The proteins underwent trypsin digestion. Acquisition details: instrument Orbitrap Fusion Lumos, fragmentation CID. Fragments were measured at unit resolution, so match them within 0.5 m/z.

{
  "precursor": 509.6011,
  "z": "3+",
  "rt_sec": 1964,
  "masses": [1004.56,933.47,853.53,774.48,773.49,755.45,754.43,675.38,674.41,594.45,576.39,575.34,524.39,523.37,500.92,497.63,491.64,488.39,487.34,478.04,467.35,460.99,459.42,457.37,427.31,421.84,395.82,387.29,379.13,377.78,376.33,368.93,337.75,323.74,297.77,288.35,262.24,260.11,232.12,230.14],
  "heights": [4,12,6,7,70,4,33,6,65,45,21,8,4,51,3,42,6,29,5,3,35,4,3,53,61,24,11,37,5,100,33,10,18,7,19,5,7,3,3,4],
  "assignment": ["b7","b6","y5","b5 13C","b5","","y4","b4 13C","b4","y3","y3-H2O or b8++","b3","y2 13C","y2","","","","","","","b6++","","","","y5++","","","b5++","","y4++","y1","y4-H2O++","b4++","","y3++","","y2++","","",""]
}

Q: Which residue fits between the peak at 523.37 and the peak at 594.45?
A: A residue mass of 71.04, that of alanine (A), matches the observed gap of 71.08.

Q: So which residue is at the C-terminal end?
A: It is lysine (K).

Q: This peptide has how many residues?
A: It contains 9 residues.

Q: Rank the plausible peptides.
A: (tmt)-C(cam)QGVVC(cam)AM(ox)K(tmt) (confidence 99%)

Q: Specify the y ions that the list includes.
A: y1, y2, y3, y4 and y5.

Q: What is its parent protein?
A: Cold shock domain-containing protein E1 (CSDE1, O75534), residues 186 to 194.

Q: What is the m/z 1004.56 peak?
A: The identity of the m/z 1004.56 peak is b7: the first 7 residues (CQGVVCA), charge 1+.